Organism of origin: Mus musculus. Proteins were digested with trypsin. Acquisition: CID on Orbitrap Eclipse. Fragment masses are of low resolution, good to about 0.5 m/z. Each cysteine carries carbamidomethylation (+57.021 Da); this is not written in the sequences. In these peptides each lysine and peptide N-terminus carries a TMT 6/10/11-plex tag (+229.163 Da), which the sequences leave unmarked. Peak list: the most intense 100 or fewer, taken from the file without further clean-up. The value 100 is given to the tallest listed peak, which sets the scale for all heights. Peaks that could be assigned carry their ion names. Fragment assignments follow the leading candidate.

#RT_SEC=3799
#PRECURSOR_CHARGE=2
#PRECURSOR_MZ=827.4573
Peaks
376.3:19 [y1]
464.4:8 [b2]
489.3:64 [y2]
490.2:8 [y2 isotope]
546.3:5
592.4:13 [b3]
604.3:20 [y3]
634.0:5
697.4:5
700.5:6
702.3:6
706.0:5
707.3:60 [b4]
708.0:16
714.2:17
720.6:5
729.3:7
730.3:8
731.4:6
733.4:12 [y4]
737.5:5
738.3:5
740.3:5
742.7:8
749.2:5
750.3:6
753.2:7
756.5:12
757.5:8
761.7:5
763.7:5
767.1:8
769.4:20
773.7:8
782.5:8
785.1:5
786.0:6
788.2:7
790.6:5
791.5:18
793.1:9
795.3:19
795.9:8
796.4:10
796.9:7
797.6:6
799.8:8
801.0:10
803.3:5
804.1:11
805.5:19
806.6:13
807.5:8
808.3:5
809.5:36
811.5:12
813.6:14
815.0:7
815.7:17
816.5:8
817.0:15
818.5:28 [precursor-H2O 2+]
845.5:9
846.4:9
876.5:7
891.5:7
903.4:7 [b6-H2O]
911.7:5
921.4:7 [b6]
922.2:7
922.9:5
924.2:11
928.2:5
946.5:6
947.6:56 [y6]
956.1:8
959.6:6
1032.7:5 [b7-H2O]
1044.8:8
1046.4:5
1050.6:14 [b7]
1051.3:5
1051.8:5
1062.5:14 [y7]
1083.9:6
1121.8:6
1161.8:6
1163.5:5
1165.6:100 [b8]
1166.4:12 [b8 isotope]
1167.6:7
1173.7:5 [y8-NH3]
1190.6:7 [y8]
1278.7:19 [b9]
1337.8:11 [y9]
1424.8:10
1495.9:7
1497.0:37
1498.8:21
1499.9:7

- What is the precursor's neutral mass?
  Taking the proton mass 1.00728 off the m/z and then multiplying by 2 gives 1652.900 Da.

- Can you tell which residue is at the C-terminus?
  K = lysine.

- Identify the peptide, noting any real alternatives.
  SFQDTLEDIK
Posterior probability: 0.99

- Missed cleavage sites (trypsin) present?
  No site was missed.

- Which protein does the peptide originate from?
  Shugoshin 1 (Sgo1, Q9CXH7), residues 10 to 19.

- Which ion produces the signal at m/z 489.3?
  m/z 489.3 represents y2, namely the last 2 residues (IK), charge 1+.

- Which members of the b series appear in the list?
  b2, b3, b4, b6, b7, b8 and b9.